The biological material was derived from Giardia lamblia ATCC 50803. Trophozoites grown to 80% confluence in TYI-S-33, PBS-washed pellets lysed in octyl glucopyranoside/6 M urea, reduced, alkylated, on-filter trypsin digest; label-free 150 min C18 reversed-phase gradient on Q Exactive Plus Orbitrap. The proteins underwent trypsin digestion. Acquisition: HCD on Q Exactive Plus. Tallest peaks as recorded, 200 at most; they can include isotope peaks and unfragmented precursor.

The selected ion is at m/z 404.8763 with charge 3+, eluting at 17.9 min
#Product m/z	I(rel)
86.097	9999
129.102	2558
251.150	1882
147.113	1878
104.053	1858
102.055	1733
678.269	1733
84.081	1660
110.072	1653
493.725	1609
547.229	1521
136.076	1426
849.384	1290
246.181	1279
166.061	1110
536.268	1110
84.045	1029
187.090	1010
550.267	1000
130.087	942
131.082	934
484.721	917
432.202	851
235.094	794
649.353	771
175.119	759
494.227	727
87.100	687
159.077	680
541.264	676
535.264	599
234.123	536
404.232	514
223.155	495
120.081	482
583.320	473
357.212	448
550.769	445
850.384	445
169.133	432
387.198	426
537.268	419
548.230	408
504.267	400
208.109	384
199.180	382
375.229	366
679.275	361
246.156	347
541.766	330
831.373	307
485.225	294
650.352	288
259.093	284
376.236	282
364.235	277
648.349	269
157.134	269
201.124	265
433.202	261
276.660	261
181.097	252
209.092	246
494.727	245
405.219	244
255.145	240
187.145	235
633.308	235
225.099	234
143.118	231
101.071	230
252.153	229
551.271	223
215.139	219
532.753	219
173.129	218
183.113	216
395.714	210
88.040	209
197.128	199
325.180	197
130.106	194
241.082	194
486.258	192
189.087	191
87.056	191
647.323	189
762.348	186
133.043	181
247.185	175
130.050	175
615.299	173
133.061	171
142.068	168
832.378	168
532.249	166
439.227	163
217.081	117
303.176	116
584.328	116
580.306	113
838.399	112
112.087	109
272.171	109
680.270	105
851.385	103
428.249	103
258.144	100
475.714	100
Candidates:
* IIHSEEEEVK (almost certain, 99%)
Chemical formula: C52H85N13O20; Explained intensity: 58%; Backbone bonds with an ion: 9 of 9; Source protein: Uncharacterized protein (GL50803_0013133, A8BKI2); Organism: Giardia intestinalis
Peak annotations: 84.045 -> Imm-E-H2O, 84.081 -> Imm-K-NH3, 86.097 -> Imm-L/I, 87.100 -> Imm-L/I M+1, 102.055 -> Imm-E, 110.072 -> Imm-H, 129.102 -> y1-H2O, 130.087 -> y1-NH3, 130.106 -> y1-H2O M+1, 147.113 -> y1, 189.087 -> SE-CO internal, 199.180 -> a2, 217.081 -> SE internal, 223.155 -> IH-CO internal, 225.099 -> HS internal, 241.082 -> EE-H2O internal, 246.181 -> y2, 247.185 -> y2 M+1, 251.150 -> IH internal, 252.153 -> IH internal M+1, 259.093 -> EE internal, 357.212 -> y3-H2O, 364.235 -> b3, 484.721 -> y8-H2O 2+, 485.225 -> y8-H2O 2+ M+1, 486.258 -> y4-H2O, 493.725 -> y8 2+, 494.227 -> y8 2+ M+1, 494.727 -> y8 2+ M+2, 504.267 -> y4, 541.264 -> y9-H2O 2+, 541.766 -> y9-H2O 2+ M+1, 550.267 -> y9 2+, 550.769 -> y9 2+ M+1, 551.271 -> y9 2+ M+2, 580.306 -> b5, 615.299 -> y5-H2O, 633.308 -> y5, 762.348 -> y6, 831.373 -> y7-H2O, 832.378 -> y7-H2O M+1, 838.399 -> b7, 849.384 -> y7, 850.384 -> y7 M+1, 851.385 -> y7 M+2